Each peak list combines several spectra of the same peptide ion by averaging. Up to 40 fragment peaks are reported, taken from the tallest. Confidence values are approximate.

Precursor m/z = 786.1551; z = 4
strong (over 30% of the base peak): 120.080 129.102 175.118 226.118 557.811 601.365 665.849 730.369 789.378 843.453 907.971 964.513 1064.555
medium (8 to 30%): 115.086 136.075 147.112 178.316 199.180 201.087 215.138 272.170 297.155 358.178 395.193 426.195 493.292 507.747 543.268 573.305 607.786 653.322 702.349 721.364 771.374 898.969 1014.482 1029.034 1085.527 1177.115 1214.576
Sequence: SEKPM[Oxidation]LSPQAELELLETDERLDALLER
P(correct): 0.99
Modified residues: oxidation on M5; Formula: C134H225N35O49S; Intensity explained: 81%; Backbone bonds with an ion: 13 of 26; Species: Escherichia coli
Fragment ions: 175.12 y1, 601.37 y5, 493.29 y8^2, 557.81 y9^2, 665.85 y11^2, 730.37 y12^2, 843.45 y14^2, 907.97 y15^2, 964.51 y16^2, 1029.03 y17^2, 1064.56 y18^2, 1177.12 y20^2, 702.35 b6, 789.38 b7, 395.19 b7^2, 1014.48 b9, 507.75 b9^2, 1085.53 b10, 543.27 b10^2, 1214.58 b11, 607.79 b11^2, 721.36 y12-18^2, 898.97 y15-18^2, 771.37 b7-18, 201.09 internal AE, 226.12 internal PQ, 297.16 internal PQA, 358.18 internal PM[Oxidation]L, 426.20 internal PQAE

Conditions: Sample source (organism): Escherichia coli. Precursors were fragmented using HCD.